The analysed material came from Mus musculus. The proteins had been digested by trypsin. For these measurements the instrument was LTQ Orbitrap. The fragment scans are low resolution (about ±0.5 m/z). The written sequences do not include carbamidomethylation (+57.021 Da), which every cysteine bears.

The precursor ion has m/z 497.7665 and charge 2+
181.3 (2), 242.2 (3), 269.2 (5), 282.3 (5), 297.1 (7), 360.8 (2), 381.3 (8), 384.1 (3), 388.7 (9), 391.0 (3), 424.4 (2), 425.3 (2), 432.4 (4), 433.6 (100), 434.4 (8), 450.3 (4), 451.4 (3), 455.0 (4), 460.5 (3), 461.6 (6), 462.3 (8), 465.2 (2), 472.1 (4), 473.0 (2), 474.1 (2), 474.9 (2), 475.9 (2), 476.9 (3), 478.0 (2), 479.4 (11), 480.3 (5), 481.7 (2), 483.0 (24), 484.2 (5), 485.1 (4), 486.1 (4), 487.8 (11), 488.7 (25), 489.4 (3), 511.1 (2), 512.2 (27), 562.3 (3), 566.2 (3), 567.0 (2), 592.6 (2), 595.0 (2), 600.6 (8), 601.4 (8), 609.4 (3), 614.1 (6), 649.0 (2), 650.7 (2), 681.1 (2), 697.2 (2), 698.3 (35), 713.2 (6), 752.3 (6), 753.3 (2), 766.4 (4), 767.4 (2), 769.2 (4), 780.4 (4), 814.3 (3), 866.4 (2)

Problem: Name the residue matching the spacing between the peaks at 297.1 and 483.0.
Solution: The peaks are 185.9 apart, matching tryptophan (W) with residue mass 186.1.

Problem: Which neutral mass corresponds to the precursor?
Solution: Using (m/z − 1.00728) × 2, the mass is 993.518 Da.

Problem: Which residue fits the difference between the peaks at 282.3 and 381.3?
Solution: The interval measures 99.0 and matches valine (V), residue mass 99.1.

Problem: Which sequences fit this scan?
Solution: AGPAWMVTR[Label:13C(6)] 99%

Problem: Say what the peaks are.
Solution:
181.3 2 unassigned
242.2 3 unassigned
269.2 5 unassigned
282.3 5 y2
297.1 7 b4
360.8 2 unassigned
381.3 8 y3
384.1 3 unassigned
388.7 9 unassigned
391.0 3 unassigned
424.4 2 unassigned
425.3 2 unassigned
432.4 4 unassigned
433.6 100 y7++
434.4 8 unassigned
450.3 4 unassigned
451.4 3 unassigned
455.0 4 unassigned
460.5 3 unassigned
461.6 6 unassigned
462.3 8 unassigned
465.2 2 b5-H2O
472.1 4 unassigned
473.0 2 unassigned
474.1 2 unassigned
474.9 2 unassigned
475.9 2 unassigned
476.9 3 unassigned
478.0 2 unassigned
479.4 11 unassigned
480.3 5 unassigned
481.7 2 unassigned
483.0 24 b5
484.2 5 unassigned
485.1 4 unassigned
486.1 4 unassigned
487.8 11 unassigned
488.7 25 p-H2O++
489.4 3 unassigned
511.1 2 unassigned
512.2 27 y4
562.3 3 unassigned
566.2 3 unassigned
567.0 2 unassigned
592.6 2 unassigned
595.0 2 unassigned
600.6 8 unassigned
601.4 8 unassigned
609.4 3 unassigned
614.1 6 b6
649.0 2 unassigned
650.7 2 unassigned
681.1 2 unassigned
697.2 2 unassigned
698.3 35 y5
713.2 6 b7
752.3 6 y6-NH3
753.3 2 y6-NH3 13C
766.4 4 unassigned
767.4 2 unassigned
769.2 4 y6
780.4 4 unassigned
814.3 3 b8
866.4 2 y7

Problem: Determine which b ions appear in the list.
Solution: b4, b5, b6, b7 and b8.